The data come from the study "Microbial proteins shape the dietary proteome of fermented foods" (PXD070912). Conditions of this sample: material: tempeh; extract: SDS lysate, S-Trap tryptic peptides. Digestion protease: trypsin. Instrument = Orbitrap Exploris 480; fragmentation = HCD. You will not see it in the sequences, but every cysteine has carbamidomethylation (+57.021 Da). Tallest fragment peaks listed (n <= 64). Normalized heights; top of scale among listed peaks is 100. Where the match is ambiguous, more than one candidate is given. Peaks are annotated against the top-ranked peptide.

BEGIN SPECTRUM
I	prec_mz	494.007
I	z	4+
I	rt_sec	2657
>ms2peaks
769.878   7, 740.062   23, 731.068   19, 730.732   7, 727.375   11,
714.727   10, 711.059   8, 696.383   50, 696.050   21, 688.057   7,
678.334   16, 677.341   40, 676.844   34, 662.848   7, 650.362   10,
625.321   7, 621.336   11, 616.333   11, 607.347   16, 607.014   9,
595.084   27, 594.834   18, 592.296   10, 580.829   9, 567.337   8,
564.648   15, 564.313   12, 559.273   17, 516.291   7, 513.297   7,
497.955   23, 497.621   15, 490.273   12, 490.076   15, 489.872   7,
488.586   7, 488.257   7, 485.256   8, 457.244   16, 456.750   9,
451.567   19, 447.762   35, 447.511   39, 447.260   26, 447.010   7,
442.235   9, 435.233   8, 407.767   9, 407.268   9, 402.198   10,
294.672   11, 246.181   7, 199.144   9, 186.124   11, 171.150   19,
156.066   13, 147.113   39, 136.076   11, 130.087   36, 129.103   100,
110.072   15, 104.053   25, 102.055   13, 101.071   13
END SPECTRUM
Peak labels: 147.113 is y1; 727.375 is y7; 456.750 is y9^2; 513.297 is y10^2; 676.844 is y13^2; 451.567 is y13^3; 769.878 is y15^2; 559.273 is y16^3; 592.296 is y17^3; 625.321 is y18^3; 199.144 is b2; 621.336 is b6; 435.233 is b13^3; 129.103 is y1-18; 130.087 is y1-17; 171.150 is a2; 102.055 is imm E; 110.072 is imm H; 677.341 is y13^2 13C
Match: VVVHADPDDLGKGGHELSK (confidence 0.99)
Calculated mass: 1972.0014 Da
Matched intensity: 39%
Precursor neutral mass: 1971.999 Da
Peptide ends: one end was not made by the enzyme
Residues whose order the peaks leave open: A5-D6, P7-D9, G11-K12, G14-S18